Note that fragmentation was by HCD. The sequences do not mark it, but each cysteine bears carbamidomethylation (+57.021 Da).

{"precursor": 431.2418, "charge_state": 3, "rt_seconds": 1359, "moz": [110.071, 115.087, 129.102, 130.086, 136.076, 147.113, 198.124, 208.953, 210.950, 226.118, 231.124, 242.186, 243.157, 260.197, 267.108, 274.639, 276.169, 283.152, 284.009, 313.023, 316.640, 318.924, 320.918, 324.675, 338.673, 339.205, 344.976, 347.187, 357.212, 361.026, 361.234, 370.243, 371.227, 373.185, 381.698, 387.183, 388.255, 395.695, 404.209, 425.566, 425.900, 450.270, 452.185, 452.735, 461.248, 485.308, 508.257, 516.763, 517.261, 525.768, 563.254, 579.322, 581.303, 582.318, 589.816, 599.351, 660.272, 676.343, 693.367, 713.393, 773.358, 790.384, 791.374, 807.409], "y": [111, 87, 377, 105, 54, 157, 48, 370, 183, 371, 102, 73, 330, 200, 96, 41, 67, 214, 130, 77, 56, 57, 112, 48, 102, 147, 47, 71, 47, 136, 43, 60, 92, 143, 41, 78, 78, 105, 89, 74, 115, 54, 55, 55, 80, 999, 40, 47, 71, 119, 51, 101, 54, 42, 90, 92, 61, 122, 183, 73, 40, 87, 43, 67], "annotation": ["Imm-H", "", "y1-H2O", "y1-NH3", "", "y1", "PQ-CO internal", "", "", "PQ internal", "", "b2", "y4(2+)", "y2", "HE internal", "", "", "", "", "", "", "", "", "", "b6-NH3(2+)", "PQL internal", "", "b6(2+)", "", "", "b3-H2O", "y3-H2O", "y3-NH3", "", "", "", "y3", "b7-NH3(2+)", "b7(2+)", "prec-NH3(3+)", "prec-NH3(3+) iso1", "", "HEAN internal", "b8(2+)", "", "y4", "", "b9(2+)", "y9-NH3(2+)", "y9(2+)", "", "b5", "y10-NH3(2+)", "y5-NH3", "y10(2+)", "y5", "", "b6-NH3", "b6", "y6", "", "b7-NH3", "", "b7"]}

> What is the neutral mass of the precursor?
(m/z − 1.00728) × 3 = 1290.704 Da.

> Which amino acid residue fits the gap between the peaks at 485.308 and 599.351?
For a gap of 114.043, the match is asparagine (N), with residue mass 114.043.

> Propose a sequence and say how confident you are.
LKHEANNPQLK (high)